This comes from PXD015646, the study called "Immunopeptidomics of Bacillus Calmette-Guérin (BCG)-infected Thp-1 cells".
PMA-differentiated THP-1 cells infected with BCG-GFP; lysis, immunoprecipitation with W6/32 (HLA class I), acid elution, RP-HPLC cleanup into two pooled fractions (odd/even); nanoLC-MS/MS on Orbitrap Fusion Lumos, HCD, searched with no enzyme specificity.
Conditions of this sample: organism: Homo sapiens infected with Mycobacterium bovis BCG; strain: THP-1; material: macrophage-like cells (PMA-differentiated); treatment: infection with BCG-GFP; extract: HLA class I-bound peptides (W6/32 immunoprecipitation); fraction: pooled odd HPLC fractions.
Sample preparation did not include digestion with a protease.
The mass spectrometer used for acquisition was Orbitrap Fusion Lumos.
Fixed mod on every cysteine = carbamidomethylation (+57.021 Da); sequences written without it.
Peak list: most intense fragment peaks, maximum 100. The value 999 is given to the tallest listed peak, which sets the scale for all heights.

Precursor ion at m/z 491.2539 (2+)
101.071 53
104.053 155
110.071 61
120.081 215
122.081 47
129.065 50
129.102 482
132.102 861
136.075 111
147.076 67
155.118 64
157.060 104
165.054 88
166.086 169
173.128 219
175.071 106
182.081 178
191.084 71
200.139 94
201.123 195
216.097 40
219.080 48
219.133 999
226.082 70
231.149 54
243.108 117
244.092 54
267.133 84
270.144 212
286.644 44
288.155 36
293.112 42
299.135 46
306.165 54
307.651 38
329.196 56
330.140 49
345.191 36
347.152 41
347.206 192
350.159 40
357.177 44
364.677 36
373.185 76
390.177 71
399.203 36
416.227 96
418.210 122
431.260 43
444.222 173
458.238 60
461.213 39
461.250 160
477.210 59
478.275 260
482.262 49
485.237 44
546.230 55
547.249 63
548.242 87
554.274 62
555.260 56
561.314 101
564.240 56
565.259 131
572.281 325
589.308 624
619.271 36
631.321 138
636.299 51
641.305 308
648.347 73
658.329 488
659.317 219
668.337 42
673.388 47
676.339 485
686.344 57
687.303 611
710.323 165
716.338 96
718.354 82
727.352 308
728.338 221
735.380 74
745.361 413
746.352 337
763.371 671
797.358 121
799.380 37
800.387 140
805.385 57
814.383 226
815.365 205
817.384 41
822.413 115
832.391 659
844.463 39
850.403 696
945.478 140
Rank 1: KAFNQSSSL (almost certain, 99%)
Modifications: none
Formula: C42H68N12O15
Cleavages seen: 7 of 8
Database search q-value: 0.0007
Precursor neutral mass: 980.493 Da
Order taken from the database: K1-A2
Fragment matches:
219.133: y2
132.102: y1
850.403: b8
763.371: b7
832.391: b8-H2O
589.308: b5
658.329: b6-H2O
676.339: b6
745.361: b7-H2O
572.281: b5-NH3
659.317: b6-NH3
120.081: immonium F
201.123: y2-H2O
347.206: b3
444.222: b4-NH3
461.250: b4
243.108: int. NQ
822.413: a8
175.071: int. SS
157.060: int. SS-H2O
561.314: a5
200.139: b2
373.185: b7-H2O²⁺
735.380: a7
648.347: a6
390.177: int. FNQ
147.076: int. SS-CO
477.210: int. FNQS
329.196: b3-H2O
306.165: y3
101.071: immonium Q
330.140: int. NQS
286.644: b5-NH3²⁺
216.097: int. QS
461.213: int. AFNQ
288.155: y3-H2O